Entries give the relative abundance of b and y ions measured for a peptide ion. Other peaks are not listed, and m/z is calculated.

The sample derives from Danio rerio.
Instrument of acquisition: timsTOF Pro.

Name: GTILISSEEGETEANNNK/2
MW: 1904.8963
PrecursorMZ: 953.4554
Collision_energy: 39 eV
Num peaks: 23
261.16 23 y2
272.16 27 b3
375.20 12 y3
385.24 100 b4
489.24 45 y4
498.33 33 b5
560.28 37 y5
585.36 24 b6
672.39 17 b7
689.32 20 y6
790.37 19 y7
801.44 5 b8
919.41 15 y8
930.48 26 b9
976.43 14 y9
987.50 4 b10
1105.48 4 y10
1116.54 4 b11
1234.52 8 y11
1321.55 4 y12
1346.63 4 b13
1408.58 16 y13
1417.67 4 b14

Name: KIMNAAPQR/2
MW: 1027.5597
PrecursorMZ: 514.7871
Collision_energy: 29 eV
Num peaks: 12
242.19 20 b2
303.18 22 y2
373.23 49 b3
400.23 55 y3
471.27 89 y4
487.27 26 b4
542.30 85 y5
629.34 8 b6
656.35 88 y6
726.40 7 b7
787.39 15 y7
900.47 100 y8

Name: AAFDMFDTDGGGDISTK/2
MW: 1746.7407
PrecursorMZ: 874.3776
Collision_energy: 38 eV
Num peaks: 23
290.15 4 b3
335.19 29 y3
405.18 65 b4
448.28 17 y4
536.22 93 b5
563.30 22 y5
620.33 22 y6
677.35 15 y7
683.29 55 b6
734.37 100 y8
798.31 34 b7
849.39 59 y9
899.36 9 b8
950.44 42 y10
1014.39 10 b9
1065.47 50 y11
1071.41 4 b10
1128.43 23 b11
1212.54 27 y12
1300.48 14 b13
1343.58 8 y13
1413.56 24 b14
1458.61 15 y14

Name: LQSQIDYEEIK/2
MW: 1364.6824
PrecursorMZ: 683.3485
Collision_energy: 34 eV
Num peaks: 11
242.15 32 b2
260.20 13 y2
329.18 19 b3
457.24 39 b4
570.32 13 b5
681.35 100 y5
685.35 16 b6
796.37 68 y6
909.46 54 y7
1037.52 17 y8
1124.55 90 y9

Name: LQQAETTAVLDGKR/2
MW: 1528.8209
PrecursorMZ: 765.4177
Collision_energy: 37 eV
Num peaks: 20
242.15 38 b2
360.24 62 y3
370.21 70 b3
441.25 100 b4
475.26 65 y4
570.29 34 b5
588.35 50 y5
671.34 23 b6
687.41 54 y6
758.45 44 y7
772.38 19 b7
843.42 16 b8
859.50 66 y8
942.49 22 b9
960.55 98 y9
1055.57 18 b10
1089.59 18 y10
1160.63 32 y11
1170.60 37 b11
1288.69 27 y12

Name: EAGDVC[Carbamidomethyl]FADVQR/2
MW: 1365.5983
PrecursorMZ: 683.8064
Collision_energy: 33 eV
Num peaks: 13
303.18 9 y2
373.14 93 b4
402.25 25 y3
472.20 42 b5
517.27 100 y4
588.31 58 y5
632.23 24 b6
735.38 73 y6
779.30 44 b7
895.41 44 y7
994.48 18 y8
1109.50 50 y9
1166.53 8 y10

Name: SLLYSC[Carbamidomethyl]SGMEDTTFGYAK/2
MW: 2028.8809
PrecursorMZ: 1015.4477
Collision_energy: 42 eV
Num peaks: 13
314.21 100 b3
381.21 51 y3
438.23 93 y4
477.27 35 b4
564.30 76 b5
585.30 53 y5
686.35 40 y6
811.37 28 b7
868.39 47 b8
902.43 66 y8
999.43 37 b9
1219.53 13 y11
1466.59 38 y13